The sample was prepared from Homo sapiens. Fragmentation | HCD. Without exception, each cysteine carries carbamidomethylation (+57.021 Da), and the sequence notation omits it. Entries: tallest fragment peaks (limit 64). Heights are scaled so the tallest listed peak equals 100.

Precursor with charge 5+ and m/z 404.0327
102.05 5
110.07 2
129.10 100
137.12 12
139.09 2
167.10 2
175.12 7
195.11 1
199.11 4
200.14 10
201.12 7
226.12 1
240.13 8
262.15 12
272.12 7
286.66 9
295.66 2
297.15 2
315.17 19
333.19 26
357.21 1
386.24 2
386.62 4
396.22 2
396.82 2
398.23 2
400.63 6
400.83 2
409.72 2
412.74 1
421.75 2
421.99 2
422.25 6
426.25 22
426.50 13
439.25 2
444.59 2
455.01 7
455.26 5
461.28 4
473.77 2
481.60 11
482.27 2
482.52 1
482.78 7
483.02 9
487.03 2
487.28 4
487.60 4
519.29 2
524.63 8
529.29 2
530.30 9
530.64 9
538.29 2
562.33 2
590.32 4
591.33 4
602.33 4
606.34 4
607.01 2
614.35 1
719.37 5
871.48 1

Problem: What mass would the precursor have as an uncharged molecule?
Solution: The value is 2015.127 Da, the product of (m/z − 1.00728) and 5.

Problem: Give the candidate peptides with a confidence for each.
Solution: AKDLKEKKEKVEEKASR
Est. probability: 99%

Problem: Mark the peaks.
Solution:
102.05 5 E immonium
110.07 2 unassigned
129.10 100 unassigned
137.12 12 unassigned
139.09 2 unassigned
167.10 2 y_3^2
175.12 7 y_1
195.11 1 unassigned
199.11 4 unassigned
200.14 10 b_2
201.12 7 unassigned
226.12 1 unassigned
240.13 8 unassigned
262.15 12 y_2
272.12 7 unassigned
286.66 9 y_5-H2O^2
295.66 2 y_5^2
297.15 2 b_3-H2O
315.17 19 b_3
333.19 26 y_3
357.21 1 int(KDL)
386.24 2 int(KEK)
386.62 4 unassigned
396.22 2 unassigned
396.82 2 unassigned
398.23 2 b_7-H2O^2
400.63 6 prec-NH3^5
400.83 2 unassigned
409.72 2 y_7^2
412.74 1 unassigned
421.75 2 unassigned
421.99 2 unassigned
422.25 6 unassigned
426.25 22 unassigned
426.50 13 unassigned
439.25 2 unassigned
444.59 2 y_11^3
455.01 7 unassigned
455.26 5 unassigned
461.28 4 y_4
473.77 2 y_8^2
481.60 11 unassigned
482.27 2 unassigned
482.52 1 unassigned
482.78 7 unassigned
483.02 9 unassigned
487.03 2 unassigned
487.28 4 unassigned
487.60 4 y_12^3
519.29 2 b_13^3
524.63 8 unassigned
529.29 2 y_9-H2O^2
530.30 9 y_13^3
530.64 9 y_13^3 isotope
538.29 2 y_9^2
562.33 2 unassigned
590.32 4 y_5
591.33 4 unassigned
602.33 4 y_10^2
606.34 4 y_15^3
607.01 2 unassigned
614.35 1 unassigned
719.37 5 y_6
871.48 1 unassigned

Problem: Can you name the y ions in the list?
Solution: y1, y2, y3, y4, y5, y6, y7, y8, y9, y10, y11, y12, y13 and y15.